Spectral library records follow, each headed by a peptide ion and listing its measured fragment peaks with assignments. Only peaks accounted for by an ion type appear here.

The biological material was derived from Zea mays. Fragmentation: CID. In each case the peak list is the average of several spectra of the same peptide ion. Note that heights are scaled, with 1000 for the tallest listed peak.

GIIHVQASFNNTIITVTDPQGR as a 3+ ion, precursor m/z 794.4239
457.242 = 342 y(4); 493.757 = 113 y(9)²⁺; 572.271 = 293 y(5); 591.296 = 82 b(11)²⁺; 632.815 = 529 b(12)-H2O²⁺; 641.821 = 726 b(12)²⁺; 648.372 = 105 b(6); 673.314 = 856 y(6); 689.355 = 678 b(13)-H2O²⁺; 698.361 = 388 b(13)²⁺;
719.409 = 141 b(7); 746.390 = 108 b(14)-NH3²⁺; 754.904 = 122 b(14)²⁺; 755.404 = 202 b(14)²⁺ 13C; 772.384 = 512 y(7); 788.403 = 186 y(14)²⁺; 796.418 = 270 b(15)-H2O²⁺; 805.427 = 168 b(15)²⁺; 845.955 = 124 b(16)-H2O²⁺; 846.461 = 202 b(16)-H2O²⁺ 13C;
873.428 = 1000 y(8); 905.481 = 79 b(17)²⁺; 953.508 = 99 b(9); 986.512 = 902 y(9); 1067.542 = 120 b(10); 1099.594 = 178 y(10); 1282.632 = 102 b(12)
Assignment confidence: very strong, 99%

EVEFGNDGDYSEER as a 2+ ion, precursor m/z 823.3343
304.155 = 183 y(2); 340.143 = 271 b(3)-H2O; 358.155 = 608 b(3); 477.227 = 133 a(4); 487.208 = 216 b(4)-H2O; 505.221 = 278 b(4); 520.229 = 516 y(4); 562.242 = 187 b(5); 644.745 = 471 y(11)²⁺; 676.285 = 153 b(6);
683.287 = 508 y(5); 700.760 = 208 y(12)-NH3²⁺; 709.269 = 532 y(12)²⁺; 791.312 = 176 b(7); 798.315 = 223 y(6); 814.320 = 285 precursor-H2O²⁺; 814.815 = 452 precursor-NH3²⁺; 855.336 = 770 y(7); 970.360 = 532 y(8); 1084.407 = 408 y(9);
1141.423 = 1000 y(10); 1288.490 = 417 y(11); 1417.536 = 170 y(12)
Assignment confidence: very strong, 99%